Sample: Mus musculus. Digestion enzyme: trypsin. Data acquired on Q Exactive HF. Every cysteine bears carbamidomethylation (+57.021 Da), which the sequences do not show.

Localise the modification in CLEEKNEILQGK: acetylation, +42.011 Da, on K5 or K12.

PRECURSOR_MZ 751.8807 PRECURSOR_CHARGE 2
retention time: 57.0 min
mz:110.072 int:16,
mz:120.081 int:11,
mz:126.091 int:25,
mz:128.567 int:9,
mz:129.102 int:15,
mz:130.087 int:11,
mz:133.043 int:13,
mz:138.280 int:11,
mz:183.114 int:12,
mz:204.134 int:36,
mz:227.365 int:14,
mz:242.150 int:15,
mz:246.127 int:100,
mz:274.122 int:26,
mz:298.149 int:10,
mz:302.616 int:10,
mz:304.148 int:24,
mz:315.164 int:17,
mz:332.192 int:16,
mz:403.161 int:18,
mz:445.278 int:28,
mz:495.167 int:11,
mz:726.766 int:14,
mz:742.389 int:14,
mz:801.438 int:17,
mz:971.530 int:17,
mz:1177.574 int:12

Site assignment: K5 (CLEEK(ac)NEILQGK). When tested against y2+ at 204.134, y4+ at 445.278 and y7+ at 801.438, the placement at K5 holds and the placement at K12 does not.

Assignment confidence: near certain
Annotated peaks:
126.091: imm(K(ac)-NH3)
129.102: y1-H2O+
130.087: y1-NH3+
133.043: a1+
204.134: y2+
242.150: internal-LQ
246.127: a2+
274.122: b2+
315.164: y3-NH3+
332.192: y3+
403.161: b3+
445.278: y4+
801.438: y7+